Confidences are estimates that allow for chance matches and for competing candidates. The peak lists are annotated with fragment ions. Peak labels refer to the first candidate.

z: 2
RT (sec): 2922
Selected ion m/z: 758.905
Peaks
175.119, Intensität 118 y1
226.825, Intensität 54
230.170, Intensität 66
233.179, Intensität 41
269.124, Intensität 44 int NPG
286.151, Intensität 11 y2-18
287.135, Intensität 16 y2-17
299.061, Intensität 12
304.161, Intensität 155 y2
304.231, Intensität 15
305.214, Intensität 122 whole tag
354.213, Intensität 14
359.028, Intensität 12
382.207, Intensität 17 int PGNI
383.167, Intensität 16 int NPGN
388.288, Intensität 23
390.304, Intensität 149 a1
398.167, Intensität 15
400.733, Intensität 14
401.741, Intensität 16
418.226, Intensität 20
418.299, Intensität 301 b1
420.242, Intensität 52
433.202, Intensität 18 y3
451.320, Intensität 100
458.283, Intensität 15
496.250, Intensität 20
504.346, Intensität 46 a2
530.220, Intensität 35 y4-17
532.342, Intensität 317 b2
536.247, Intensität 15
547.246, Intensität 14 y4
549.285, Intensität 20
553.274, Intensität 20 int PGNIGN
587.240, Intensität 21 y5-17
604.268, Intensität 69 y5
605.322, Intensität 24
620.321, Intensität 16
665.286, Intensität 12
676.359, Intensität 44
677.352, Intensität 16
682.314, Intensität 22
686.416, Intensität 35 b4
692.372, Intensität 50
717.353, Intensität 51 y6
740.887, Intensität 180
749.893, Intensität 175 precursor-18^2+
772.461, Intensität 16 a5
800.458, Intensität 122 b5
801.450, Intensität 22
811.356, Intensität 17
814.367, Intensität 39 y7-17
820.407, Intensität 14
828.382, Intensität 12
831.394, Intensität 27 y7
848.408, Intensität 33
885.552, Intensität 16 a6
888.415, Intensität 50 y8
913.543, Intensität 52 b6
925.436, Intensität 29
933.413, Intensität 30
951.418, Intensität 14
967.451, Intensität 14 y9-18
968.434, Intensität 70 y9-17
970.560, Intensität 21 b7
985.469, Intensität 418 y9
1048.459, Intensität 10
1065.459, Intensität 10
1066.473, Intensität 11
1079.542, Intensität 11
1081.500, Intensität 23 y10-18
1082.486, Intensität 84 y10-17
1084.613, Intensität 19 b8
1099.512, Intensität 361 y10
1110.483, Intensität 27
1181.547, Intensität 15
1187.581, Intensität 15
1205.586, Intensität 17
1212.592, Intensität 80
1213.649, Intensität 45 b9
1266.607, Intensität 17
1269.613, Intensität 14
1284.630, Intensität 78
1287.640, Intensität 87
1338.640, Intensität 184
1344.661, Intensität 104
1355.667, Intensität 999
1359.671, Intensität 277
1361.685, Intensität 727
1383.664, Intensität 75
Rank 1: [TMTpro]-INPGNIGNEER
Confidence: 99%
Monoisotopic mass: 1515.7966 Da
Explained intensity: 45%
Precursor neutral mass: 1515.795 Da

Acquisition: Proteolytic enzyme: trypsin. Spectrometer: Orbitrap Fusion Lumos.